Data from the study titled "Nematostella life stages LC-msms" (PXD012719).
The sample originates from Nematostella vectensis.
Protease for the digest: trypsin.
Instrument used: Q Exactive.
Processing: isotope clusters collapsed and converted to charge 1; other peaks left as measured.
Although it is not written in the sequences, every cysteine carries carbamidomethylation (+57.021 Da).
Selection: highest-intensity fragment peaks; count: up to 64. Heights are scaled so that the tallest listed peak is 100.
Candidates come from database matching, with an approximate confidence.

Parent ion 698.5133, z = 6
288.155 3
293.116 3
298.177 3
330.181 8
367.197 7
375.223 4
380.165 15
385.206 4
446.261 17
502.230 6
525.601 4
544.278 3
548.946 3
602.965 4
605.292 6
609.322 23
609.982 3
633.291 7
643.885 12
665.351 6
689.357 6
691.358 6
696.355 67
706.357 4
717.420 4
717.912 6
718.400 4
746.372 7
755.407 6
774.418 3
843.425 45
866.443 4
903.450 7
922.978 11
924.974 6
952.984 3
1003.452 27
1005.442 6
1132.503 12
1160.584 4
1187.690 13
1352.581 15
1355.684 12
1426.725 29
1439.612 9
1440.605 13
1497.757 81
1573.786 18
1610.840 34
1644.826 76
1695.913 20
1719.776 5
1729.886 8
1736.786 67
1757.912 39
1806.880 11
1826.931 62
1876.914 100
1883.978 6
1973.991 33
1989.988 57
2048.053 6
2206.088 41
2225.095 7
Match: TMFPGFIEPHQHAIQAAIFSILPSISGYECFSYAEVK
Confidence: 0.90
Close rivals: none
Modifications: only the fixed ones | Molecular formula: C195H285N45O54S2 | Mass error: -0.4 ppm | Explained intensity: 54% | Bond coverage: 15 of 36 | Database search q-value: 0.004 | Neutral mass: 4185.036 Da | Order taken from the database: T1-F3, P4-G5, F6-A16, F19-L22, P23-I25, G27-Y28, E35-K37
Peak identities: [(1876.914, "b17"), (696.355, "y6"), (1736.786, "y15"), (1826.931, "y32^2"), (1989.988, "b18"), (843.425, "y7"), (2206.088, "b20-H2O"), (1003.452, "y8"), (609.322, "y5"), (446.261, "y4"), (380.165, "b3"), (1352.581, "y11"), (1440.605, "y12 13C"), (1132.503, "y9"), (1439.612, "y12"), (903.450, "b16^2"), (502.230, "y8^2"), (605.292, "int(PSISGY)"), (1719.776, "y15-NH3"), (375.223, "y3"), (1160.584, "b21-NH3^2"), (385.206, "int(PSIS)"), (298.177, "int(LPS)"), (288.155, "int(SIS)"), (544.278, "int(PGFIE)")]